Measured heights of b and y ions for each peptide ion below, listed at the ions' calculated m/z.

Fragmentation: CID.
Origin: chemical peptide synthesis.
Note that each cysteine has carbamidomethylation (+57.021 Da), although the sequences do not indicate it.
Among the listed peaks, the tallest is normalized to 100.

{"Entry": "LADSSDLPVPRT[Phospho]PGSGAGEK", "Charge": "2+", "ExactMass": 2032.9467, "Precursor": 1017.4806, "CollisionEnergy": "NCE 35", "mz": [333.1768, 387.1874, 404.2140, 461.2354, 474.2195, 520.2321, 548.2675, 568.7584, 576.3064, 589.2464, 605.2889, 618.2927, 666.8190, 702.3304, 723.3610, 780.8745, 787.3665, 799.3832, 815.8773, 824.3906, 851.3958, 867.9066, 879.9066, 883.3557, 898.4517, 925.4200, 944.4279, 960.9386, 995.5044, 1039.4568, 1136.5095, 1151.6055, 1235.5780, 1332.6195, 1445.7148, 1486.6937, 1630.7472, 1701.7843, 1758.8058, 1887.8484], "intensity": [3, 2, 4, 3, 3, 3, 4, 2, 1, 10, 1, 5, 10, 100, 23, 5, 1, 3, 3, 4, 2, 38, 4, 3, 20, 16, 14, 7, 5, 10, 42, 6, 36, 32, 13, 4, 2, 2, 1, 1], "ion": ["y3", "b4", "y4", "y5", "b5", "y10 2+", "y6", "y11 2+", "b11 2+", "b6", "y7", "y12 2+", "y13 2+", "b7", "y14 2+", "y15 2+", "b15 2+", "b8", "b16 2+", "y16 2+", "b17 2+", "y17 2+", "b18 2+", "y9", "b9", "y18 2+", "b19 2+", "y19 2+", "b10", "y10", "y11", "b11", "y12", "b12", "y14", "b14", "b16", "b17", "b18", "b19"]}

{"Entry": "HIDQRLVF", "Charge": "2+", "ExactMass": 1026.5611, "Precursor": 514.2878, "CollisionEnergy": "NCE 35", "mz": [166.0863, 251.1503, 265.1547, 325.6721, 366.1772, 382.2141, 431.7483, 494.2358, 534.3398, 650.3369, 662.3984, 763.4210, 777.4254, 862.4894], "intensity": [4, 25, 2, 2, 9, 15, 100, 1, 2, 2, 12, 5, 38, 4], "ion": ["y1", "b2", "y2", "b5 2+", "b3", "b6 2+", "b7 2+", "b4", "y4", "b5", "y5", "b6", "y6", "b7"]}

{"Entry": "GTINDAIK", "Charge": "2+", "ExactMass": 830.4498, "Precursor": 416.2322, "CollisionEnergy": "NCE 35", "mz": [147.1128, 159.0764, 260.1969, 272.1605, 331.2340, 337.1976, 386.2034, 387.7214, 446.2609, 501.2303, 560.3038, 572.2675, 673.3879, 685.3515], "intensity": [11, 22, 5, 2, 4, 36, 3, 7, 8, 3, 61, 3, 100, 18], "ion": ["y1", "b2", "y2", "b3", "y3", "y6 2+", "b4", "y7 2+", "y4", "b5", "y5", "b6", "y6", "b7"]}

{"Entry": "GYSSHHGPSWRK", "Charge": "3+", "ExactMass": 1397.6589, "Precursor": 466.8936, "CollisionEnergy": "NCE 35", "mz": [221.0921, 308.1241, 337.1927, 363.6513, 365.7034, 412.1777, 434.2328, 455.6937, 489.2932, 502.7623, 546.2783, 576.3253, 589.7943, 626.7839, 669.2739, 673.3780, 730.3995, 867.4584], "intensity": [8, 2, 2, 2, 16, 2, 10, 55, 1, 11, 30, 2, 100, 4, 6, 3, 3, 2], "ion": ["b2", "b3", "y5 2+", "b7 2+", "y6 2+", "b8 2+", "y7 2+", "b9 2+", "y3", "y8 2+", "y9 2+", "y4", "y10 2+", "b11 2+", "b6", "y5", "y6", "y7"]}

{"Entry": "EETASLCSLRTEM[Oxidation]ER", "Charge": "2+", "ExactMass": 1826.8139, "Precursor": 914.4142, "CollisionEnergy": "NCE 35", "mz": [451.1969, 580.2396, 599.2712, 681.2872, 699.3292, 734.8478, 785.3716, 791.3240, 827.3584, 837.3883, 849.8929, 878.3560, 1147.5413, 1377.6315, 1653.7095], "intensity": [7, 2, 2, 7, 5, 5, 42, 5, 2, 9, 100, 5, 5, 21, 9], "ion": ["y3", "y4", "y9 2+", "y5", "y11 2+", "y12 2+", "y13 2+", "b7", "b14 2+", "y6", "y14 2+", "b8", "b10", "b12", "b14"]}

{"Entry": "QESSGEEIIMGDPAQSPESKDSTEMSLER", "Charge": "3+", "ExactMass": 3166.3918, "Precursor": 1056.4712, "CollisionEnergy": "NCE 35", "mz": [635.3181, 641.8008, 747.2792, 754.8485, 764.3607, 798.3645, 860.3632, 862.3938, 865.4084, 946.4387, 952.4404, 973.4473, 1003.9522, 1032.4629, 1067.4674, 1097.9832, 1104.4878, 1154.5253, 1161.5093, 1202.5265, 1211.0673, 1267.0477, 1275.5885, 1276.5361, 1282.5944, 1340.1099, 1368.6206, 1412.1366, 1455.6526, 1508.6897], "intensity": [2, 2, 1, 5, 2, 15, 3, 3, 1, 100, 5, 4, 11, 53, 3, 48, 3, 50, 1, 1, 17, 2, 10, 15, 1, 4, 8, 5, 16, 2], "ion": ["y5", "y11 2+", "b7", "y13 2+", "y6", "y14 2+", "b8", "y15 2+", "y7", "y17 2+", "y8", "b9", "y18 2+", "y19 2+", "y9", "y20 2+", "b10", "y21 2+", "b11", "b23 2+", "y22 2+", "b24 2+", "y23 2+", "b12", "y11", "y24 2+", "y25 2+", "y26 2+", "y27 2+", "y13"]}